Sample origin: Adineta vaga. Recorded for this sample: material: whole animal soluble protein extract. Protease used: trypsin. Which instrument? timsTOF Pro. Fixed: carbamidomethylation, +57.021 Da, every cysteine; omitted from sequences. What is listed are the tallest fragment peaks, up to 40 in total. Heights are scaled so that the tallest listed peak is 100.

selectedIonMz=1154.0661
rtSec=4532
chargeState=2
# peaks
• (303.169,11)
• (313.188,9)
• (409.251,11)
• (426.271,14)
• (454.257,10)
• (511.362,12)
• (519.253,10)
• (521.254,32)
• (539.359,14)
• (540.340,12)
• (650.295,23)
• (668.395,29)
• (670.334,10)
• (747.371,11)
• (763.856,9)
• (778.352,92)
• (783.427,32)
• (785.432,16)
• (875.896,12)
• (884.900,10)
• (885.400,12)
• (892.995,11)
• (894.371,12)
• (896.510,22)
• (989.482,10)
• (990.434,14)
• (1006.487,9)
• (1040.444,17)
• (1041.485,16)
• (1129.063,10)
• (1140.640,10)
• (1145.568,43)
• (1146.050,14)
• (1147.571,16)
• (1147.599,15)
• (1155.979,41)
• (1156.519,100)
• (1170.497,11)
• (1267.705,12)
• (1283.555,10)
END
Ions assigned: 521.254 [y4], 650.295 [y5], 778.352 [y6], 1040.444 [y8], 1283.555 [y10], 884.900 [y14 2+], 426.271 [b4], 539.359 [b5], 668.395 [b6], 783.427 [b7], 896.510 [b8], 1267.705 [b11], 875.896 [y14-H2O 2+], 409.251 [b4-NH3], 511.362 [a5], 1145.568 [p-NH3 2+], 313.188 [internal LAQ], 885.400 [y14 2+ isotope]
Matches:
#1 LLAQLEDLKNEFDQESMQR (99%)
Modifications: none
Calculated mass: 2306.1213 Da
Precursor error: -1.6 ppm
Matched intensity: 51%
Bond coverage: 10 of 18
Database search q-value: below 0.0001
Observed mass: 2306.118 Da
Residues the ladder does not order: L1-Q4, N10-E11, F12-D13, S16-R19